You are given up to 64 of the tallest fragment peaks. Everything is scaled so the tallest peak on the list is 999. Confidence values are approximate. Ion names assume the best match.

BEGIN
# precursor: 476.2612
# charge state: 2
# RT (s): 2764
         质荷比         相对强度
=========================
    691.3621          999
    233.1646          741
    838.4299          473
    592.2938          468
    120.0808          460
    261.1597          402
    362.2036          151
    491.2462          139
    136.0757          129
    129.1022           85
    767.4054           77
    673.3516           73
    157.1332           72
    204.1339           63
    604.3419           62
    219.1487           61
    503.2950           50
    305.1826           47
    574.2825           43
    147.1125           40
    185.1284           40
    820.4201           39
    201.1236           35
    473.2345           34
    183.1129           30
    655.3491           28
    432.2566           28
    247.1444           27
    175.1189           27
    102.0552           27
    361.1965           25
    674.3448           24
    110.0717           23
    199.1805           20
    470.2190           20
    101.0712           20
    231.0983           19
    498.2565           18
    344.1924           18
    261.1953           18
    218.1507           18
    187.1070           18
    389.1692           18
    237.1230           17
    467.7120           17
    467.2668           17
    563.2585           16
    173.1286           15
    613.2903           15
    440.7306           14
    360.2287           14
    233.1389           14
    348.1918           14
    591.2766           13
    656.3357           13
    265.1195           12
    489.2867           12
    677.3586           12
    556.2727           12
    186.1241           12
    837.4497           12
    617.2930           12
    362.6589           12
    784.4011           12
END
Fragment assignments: 147.1125 (y(1)); 204.1339 (y(2)); 305.1826 (y(3)); 362.2036 (y(4)); 491.2462 (y(5)); 592.2938 (y(6)); 691.3621 (y(7)); 838.4299 (y(8)); 261.1597 (b(2)); 360.2287 (b(3)); 129.1022 (y(1)-H2O); 186.1241 (y(2)-H2O); 187.1070 (y(2)-NH3); 344.1924 (y(4)-H2O); 473.2345 (y(5)-H2O); 237.1230 (y(5)-H2O 2+); 574.2825 (y(6)-H2O); 673.3516 (y(7)-H2O); 820.4201 (y(8)-H2O); 233.1646 (a(2)); 173.1286 (VT-CO internal); 183.1129 (VT-H2O internal); 201.1236 (VT internal); 219.1487 (FV-CO internal); 231.0983 (TE internal); 247.1444 (FV internal); 348.1918 (FVT internal); 389.1692 (TEGT internal); 102.0552 (Imm-E); 120.0808 (Imm-F)
Interpretation: IFVTEGTGK
Match probability: 99%
Mass error: +0.6 ppm
Backbone bonds with an ion: 8 of 8
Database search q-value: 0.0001
Species: Bacteroides intestinalis
Observed mass: 950.508 Da

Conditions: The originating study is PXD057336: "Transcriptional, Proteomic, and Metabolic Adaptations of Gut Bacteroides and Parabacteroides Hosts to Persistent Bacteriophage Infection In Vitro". Proteolysis: trypsin. Note that the data were acquired on Orbitrap Exploris 480 with HCD fragmentation.